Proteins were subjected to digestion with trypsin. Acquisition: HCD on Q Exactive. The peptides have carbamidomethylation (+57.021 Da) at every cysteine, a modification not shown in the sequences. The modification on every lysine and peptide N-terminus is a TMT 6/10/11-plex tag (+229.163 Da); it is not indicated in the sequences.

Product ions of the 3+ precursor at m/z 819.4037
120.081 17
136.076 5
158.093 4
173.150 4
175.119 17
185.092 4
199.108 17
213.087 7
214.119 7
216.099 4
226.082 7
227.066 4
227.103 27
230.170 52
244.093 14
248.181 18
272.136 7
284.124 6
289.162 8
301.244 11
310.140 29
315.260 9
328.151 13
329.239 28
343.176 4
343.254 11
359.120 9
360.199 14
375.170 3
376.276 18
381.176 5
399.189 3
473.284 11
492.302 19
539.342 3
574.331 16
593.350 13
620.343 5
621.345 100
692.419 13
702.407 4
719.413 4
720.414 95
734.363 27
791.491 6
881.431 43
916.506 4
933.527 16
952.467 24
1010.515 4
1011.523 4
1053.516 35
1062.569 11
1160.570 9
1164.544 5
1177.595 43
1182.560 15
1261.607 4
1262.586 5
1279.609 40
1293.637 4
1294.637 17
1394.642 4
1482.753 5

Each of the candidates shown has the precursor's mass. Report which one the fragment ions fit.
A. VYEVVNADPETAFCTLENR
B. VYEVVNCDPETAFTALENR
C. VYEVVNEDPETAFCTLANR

C - VYEVVNEDPETAFCTLANR. b and y ions that find a matching peak: 7 for A, 7 for B and 19 for C.

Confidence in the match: 99%
Peak annotations:
  621.35 b3
  720.41 b4
  230.17 tag ion
  881.43 y7
  1177.60 b8
  1279.61 y11
  1053.52 y9
  310.14 internal PET-H2O
  329.24 b1
  734.36 y6
  227.10 internal PE
  952.47 y8
  492.30 b2
  199.11 internal PE-CO
  120.08 F immonium
  175.12 y1
  933.53 b6
  574.33 y5
  1182.56 y10
  360.20 y3
  244.09 internal NE
  328.15 internal PET
  692.42 a4
  593.35 a3
  301.24 a1
  473.28 y4
  1062.57 b7
  359.12 internal NED
  1160.57 b8-NH3
  289.16 y2
  272.14 y2-NH3
  214.12 internal VN
  213.09 internal DP
  226.08 internal NE-H2O
  136.08 Y immonium
  1164.54 y10-H2O
  1262.59 y11-NH3
  158.09 y1-NH3
  916.51 b6-NH3
  343.18 y3-NH3
  185.09 internal DP-CO
  1261.61 y11-H2O
  216.10 internal NE-CO
  702.41 b4-H2O
  1394.64 y12
  375.17 internal CTL
  399.19 internal PETA